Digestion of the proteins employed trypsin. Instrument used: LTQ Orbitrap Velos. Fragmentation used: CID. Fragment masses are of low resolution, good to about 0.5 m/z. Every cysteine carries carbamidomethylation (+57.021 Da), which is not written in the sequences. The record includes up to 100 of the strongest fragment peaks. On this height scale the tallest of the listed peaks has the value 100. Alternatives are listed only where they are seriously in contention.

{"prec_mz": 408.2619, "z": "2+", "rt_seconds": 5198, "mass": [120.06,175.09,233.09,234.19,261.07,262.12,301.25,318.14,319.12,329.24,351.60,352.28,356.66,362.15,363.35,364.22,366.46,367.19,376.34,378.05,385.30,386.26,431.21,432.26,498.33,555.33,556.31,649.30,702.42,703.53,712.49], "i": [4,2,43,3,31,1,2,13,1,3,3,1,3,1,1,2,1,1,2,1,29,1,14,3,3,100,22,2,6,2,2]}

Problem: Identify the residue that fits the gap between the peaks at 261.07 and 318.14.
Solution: The gap equals 57.07 and corresponds to glycine (G), which has a residue mass of 57.02.

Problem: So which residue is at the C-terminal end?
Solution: That is arginine (R).

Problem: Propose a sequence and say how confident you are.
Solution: LFGLPLR
Certainty: very strong

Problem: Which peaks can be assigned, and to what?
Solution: y1 175.09 | y3 385.30 | y4 498.33 | y5 555.33 | y6 702.42 | y6^2 351.60 | b2 261.07 | b3 318.14 | b4 431.21 | a2 233.09 | imm F 120.06 | y3 13C 386.26 | b4 13C 432.26 | y5 13C 556.31 | y6 13C 703.53

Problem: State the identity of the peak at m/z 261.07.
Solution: For m/z 261.07, the assignment is b2: the first 2 residues (LF), charge 1+.

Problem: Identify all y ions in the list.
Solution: y1, y3, y4, y5 and y6.

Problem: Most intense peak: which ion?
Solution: The ion y5 gives the peak at m/z 555.33; it corresponds to the last 5 residues (GLPLR), charge 1+.

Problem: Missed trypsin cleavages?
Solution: It has none.